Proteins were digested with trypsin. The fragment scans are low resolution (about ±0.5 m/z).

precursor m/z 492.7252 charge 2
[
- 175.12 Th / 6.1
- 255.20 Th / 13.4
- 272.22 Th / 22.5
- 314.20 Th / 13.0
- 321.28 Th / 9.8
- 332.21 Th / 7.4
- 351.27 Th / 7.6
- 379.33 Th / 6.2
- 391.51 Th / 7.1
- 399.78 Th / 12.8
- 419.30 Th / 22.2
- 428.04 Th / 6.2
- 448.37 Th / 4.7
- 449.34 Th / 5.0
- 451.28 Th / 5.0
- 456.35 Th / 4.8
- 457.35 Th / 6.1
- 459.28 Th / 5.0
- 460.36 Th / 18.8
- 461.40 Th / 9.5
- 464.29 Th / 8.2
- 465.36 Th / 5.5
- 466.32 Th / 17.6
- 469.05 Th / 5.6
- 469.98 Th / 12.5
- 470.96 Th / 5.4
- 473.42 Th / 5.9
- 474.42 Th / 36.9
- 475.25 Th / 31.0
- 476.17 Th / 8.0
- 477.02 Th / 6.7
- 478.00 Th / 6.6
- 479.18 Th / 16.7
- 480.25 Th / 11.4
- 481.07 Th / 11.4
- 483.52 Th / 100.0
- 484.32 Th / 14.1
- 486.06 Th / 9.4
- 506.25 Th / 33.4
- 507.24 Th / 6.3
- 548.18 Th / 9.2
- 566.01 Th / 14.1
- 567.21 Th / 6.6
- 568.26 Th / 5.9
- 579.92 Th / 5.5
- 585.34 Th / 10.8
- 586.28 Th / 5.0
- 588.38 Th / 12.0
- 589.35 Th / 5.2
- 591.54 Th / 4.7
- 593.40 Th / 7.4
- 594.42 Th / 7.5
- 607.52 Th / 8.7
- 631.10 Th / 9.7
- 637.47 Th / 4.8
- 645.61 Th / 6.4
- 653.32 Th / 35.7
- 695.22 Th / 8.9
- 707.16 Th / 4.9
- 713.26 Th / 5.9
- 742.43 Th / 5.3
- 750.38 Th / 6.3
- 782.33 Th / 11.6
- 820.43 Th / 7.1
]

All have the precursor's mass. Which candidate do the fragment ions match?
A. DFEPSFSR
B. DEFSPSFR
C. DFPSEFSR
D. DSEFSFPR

D
Matched fragment ions of the b and y series: 2 for A, 4 for B, 1 for C and 11 for D.

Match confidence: 0.99
Assigned peaks: [(255.20, "y2-NH3+"), (272.22, "y2+"), (332.21, "b3+"), (419.30, "y3+"), (479.18, "b4+"), (483.52, "precursor-H2O++"), (506.25, "y4+"), (507.24, "y4+ isotope"), (548.18, "b5-H2O+"), (653.32, "y5+"), (695.22, "b6-H2O+"), (713.26, "b6+"), (782.33, "y6+")]